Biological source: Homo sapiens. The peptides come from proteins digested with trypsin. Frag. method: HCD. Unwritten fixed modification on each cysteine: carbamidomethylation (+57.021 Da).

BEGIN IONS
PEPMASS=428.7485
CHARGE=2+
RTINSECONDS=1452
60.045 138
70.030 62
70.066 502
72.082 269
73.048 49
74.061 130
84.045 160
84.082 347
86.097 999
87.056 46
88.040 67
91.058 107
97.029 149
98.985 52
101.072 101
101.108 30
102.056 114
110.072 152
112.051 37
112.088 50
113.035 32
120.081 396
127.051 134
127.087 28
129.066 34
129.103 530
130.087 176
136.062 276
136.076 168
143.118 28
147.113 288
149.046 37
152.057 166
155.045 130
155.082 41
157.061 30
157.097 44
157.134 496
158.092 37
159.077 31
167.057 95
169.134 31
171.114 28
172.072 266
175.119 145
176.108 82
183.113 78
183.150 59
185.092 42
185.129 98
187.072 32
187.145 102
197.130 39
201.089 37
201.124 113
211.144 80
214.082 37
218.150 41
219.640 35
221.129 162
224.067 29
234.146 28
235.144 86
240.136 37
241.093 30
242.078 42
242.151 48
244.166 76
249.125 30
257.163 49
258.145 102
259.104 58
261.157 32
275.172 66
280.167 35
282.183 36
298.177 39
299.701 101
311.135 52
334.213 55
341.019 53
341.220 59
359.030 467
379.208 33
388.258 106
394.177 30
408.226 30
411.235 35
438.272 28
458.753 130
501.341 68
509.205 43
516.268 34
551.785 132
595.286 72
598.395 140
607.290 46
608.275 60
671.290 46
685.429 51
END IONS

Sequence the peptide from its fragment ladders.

The uncharged mass of the precursor at m/z 428.7485 (2+) is 855.482 Da.

y ladder, starting at 19.018 for water plus a proton, read from the C-terminus:
y1 147.113: +128.095 = K
y2 275.172: +128.059 = Q
y3 388.258: +113.086 = L/I
y4 501.341: +113.083 = L/I
y5 598.395: +97.054 = P
y6 685.429: +87.034 = S
Gap between the last y ion and the whole peptide (MH+): 171.06 = a gap consistent with G + N

Starting from a proton (1.007), the b series reads from the N-terminus:
b2 172.072: +171.065 = a gap consistent with G + N
b3 259.104: +87.032 = S

From these steps alone: [171.065 Da]SPLLQK. L = Leu or Ile.

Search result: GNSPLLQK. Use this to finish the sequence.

171.065 Da is GN, whose residues add up to 171.064.
The whole peptide comes to 855.481 Da, against 855.482 measured.

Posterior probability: 0.99
Fragment assignments: [(147.113, "y1"), (275.172, "y2"), (388.258, "y3"), (501.341, "y4"), (598.395, "y5"), (299.701, "y5++"), (685.429, "y6"), (172.072, "b2"), (259.104, "b3"), (129.103, "y1-H2O"), (130.087, "y1-NH3"), (257.163, "y2-H2O"), (258.145, "y2-NH3"), (334.213, "y6-H2O++"), (155.045, "b2-NH3"), (241.093, "b3-H2O"), (242.078, "b3-NH3"), (280.167, "int SPL-H2O"), (298.177, "int SPL"), (60.045, "Imm-S"), (70.066, "Imm-P"), (84.045, "Imm-Q-NH3"), (84.082, "Imm-K-NH3"), (86.097, "Imm-L/I"), (87.056, "Imm-N"), (101.072, "Imm-Q"), (101.108, "Imm-K")]